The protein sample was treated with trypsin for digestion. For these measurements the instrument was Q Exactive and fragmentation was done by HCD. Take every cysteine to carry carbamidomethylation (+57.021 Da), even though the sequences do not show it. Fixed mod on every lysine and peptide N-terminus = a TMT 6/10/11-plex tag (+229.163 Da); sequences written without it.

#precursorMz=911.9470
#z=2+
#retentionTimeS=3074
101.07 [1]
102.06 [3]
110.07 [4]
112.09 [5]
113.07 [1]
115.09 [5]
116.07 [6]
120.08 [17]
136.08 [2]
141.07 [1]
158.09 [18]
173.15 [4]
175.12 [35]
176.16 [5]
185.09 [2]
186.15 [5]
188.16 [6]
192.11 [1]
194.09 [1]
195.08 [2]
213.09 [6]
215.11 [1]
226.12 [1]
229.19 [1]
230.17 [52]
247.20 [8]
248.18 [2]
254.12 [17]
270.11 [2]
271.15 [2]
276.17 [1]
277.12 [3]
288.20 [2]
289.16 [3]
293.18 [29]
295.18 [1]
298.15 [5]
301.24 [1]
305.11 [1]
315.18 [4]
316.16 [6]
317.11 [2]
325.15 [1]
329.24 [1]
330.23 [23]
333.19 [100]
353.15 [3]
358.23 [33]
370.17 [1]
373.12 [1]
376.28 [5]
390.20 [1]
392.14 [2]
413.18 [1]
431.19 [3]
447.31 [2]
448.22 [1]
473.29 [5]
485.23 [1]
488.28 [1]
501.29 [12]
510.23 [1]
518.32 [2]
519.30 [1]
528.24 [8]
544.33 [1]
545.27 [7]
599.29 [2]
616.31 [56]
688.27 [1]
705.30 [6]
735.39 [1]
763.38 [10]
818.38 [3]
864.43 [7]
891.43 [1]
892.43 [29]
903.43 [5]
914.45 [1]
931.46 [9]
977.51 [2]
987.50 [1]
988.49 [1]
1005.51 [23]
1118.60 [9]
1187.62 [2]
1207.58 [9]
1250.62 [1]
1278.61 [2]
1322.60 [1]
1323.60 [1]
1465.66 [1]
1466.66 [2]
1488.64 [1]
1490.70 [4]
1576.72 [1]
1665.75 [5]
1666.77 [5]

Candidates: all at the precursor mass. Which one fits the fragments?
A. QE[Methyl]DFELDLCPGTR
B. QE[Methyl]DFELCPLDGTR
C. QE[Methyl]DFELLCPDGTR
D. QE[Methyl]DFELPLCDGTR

C: QE[Methyl]DFELLCPDGTR. Ion types: b and y; matched: 15 for A, 16 for B, 19 for C and 16 for D.

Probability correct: 90%
Assignments: 333.19 -> y3; 616.31 -> b3; 230.17 -> tag ion; 175.12 -> y1; 358.23 -> b1; 892.43 -> b5; 330.23 -> a1; 1005.51 -> b6; 158.09 -> y1-NH3; 120.08 -> imm. F; 501.29 -> b2; 763.38 -> b4; 1207.58 -> y10; 1118.60 -> b7; 931.46 -> y8; 528.24 -> y5-NH3; 864.43 -> a5; 545.27 -> y5; 213.09 -> int PD; 316.16 -> y3-NH3; 705.30 -> y6; 903.43 -> prec-NH3²⁺; 112.09 -> imm. R-NH3; 473.29 -> a2; 1490.70 -> b10; 315.18 -> y3-H2O; 277.12 -> int FE; 102.06 -> imm. E; 431.19 -> y4-NH3; 818.38 -> y7; 1466.66 -> y12+i; 599.29 -> b3-NH3; 392.14 -> int DFE; 270.11 -> int PDG; 185.09 -> int PD-CO; 977.51 -> a6; 735.39 -> a4; 1323.60 -> y11+i; 1322.60 -> y11; 1465.66 -> y12; 448.22 -> y4; 988.49 -> b6-NH3; 688.27 -> y6-NH3; 390.20 -> int FEL; 373.12 -> int CPD; 914.45 -> y8-NH3; 987.50 -> b6-H2O; 276.17 -> y2; 101.07 -> imm. Q